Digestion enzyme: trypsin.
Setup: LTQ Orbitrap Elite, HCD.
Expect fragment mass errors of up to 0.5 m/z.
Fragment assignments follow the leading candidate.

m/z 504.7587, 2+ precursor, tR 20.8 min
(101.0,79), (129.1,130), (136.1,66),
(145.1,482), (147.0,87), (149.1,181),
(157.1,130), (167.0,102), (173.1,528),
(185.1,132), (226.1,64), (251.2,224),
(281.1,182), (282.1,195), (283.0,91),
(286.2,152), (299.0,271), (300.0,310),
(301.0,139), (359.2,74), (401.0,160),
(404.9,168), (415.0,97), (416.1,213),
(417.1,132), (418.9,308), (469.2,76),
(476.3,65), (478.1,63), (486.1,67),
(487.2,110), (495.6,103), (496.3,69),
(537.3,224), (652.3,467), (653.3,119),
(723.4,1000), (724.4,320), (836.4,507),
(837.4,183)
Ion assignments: 145.1: a2, 157.1: y1-H2O, 173.1: b2, 286.2: b3, 418.9: y7++, 495.6: parent-H2O++, 537.3: y4, 652.3: y5, 653.3: y5 M+1, 723.4: y6, 724.4: y6 M+1, 836.4: y7, 837.4: y7 M+1
Top hit: TAIADFNTR (confidence 0.99)
PTMs: none; Chemical formula: C43H69N13O15; Monoisotopic mass: 1007.5036 Da; Share of listed intensity explained: 56%; Backbone bonds with an ion: 4 of 8; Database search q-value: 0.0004; Source protein: Extracellular solute-binding protein family 1 (Ccel_2112, B8I424); Protein positions: 76-84; Precursor neutral mass: 1007.503 Da